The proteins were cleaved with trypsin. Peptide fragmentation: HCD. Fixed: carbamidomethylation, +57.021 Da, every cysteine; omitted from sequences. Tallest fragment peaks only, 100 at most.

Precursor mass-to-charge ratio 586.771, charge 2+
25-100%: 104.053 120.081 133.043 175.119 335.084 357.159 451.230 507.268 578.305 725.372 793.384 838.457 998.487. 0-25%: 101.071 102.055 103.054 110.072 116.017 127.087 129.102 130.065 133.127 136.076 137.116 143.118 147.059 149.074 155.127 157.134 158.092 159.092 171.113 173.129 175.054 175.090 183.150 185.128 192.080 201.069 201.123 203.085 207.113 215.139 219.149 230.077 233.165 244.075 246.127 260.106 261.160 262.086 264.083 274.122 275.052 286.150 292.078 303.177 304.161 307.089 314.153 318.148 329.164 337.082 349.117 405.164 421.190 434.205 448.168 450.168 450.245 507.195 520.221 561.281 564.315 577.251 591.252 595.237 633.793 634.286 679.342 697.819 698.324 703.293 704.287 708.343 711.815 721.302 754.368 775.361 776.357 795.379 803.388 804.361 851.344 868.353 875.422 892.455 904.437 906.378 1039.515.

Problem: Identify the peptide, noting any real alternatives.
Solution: (carb)-MCLFAGFQR
Confidence: near certain

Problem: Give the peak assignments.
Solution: y(1)+ (175.119), y(2)+ (303.177), y(3)+ (450.245), y(4)+ (507.268), y(5)+ (578.305), y(6)+ (725.372), y(7)+ (838.457), y(8)+ (998.487), b(1)+ (175.054), b(2)+ (335.084), b(3)+ (448.168), b(4)+ (595.237), y(1)-NH3+ (158.092), y(2)-NH3+ (286.150), y(5)-NH3+ (561.281), y(6)-NH3+ (708.343), a(1)+ (147.059), a(2)+ (307.089), internal LF-CO (233.165), internal CL-CO (246.127), internal LF (261.160), internal CL (274.122), internal CLF (421.190), imm. Q (101.071), imm. M (104.053), imm. F (120.081), imm. C(cam) (133.043)